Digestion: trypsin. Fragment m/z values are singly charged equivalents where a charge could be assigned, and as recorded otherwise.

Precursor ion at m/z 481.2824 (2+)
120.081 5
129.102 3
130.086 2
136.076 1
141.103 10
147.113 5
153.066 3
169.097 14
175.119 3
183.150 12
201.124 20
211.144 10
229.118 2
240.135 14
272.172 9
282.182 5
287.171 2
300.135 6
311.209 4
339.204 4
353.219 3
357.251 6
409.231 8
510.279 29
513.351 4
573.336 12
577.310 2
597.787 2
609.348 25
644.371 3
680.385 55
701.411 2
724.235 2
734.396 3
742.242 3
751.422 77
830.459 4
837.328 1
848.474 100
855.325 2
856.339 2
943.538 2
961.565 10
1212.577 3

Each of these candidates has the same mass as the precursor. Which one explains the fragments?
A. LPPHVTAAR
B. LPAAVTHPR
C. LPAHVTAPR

The answer is B, LPAAVTHPR. Matched b and y ions stand at 4 for A, 11 for B and 7 for C.

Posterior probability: 99%
Ion assignments: 175.12 y1, 272.17 y2, 409.23 y3, 510.28 y4, 609.35 y5, 680.39 y6, 751.42 y7, 848.47 y8, 211.14 b2, 282.18 b3, 353.22 b4, 734.40 y7-NH3, 830.46 y8-H2O, 183.15 a2, 141.10 int PA-CO, 169.10 int PA, 201.12 int VT, 240.14 int PAA, 339.20 int PAAV, 577.31 int PAAVTH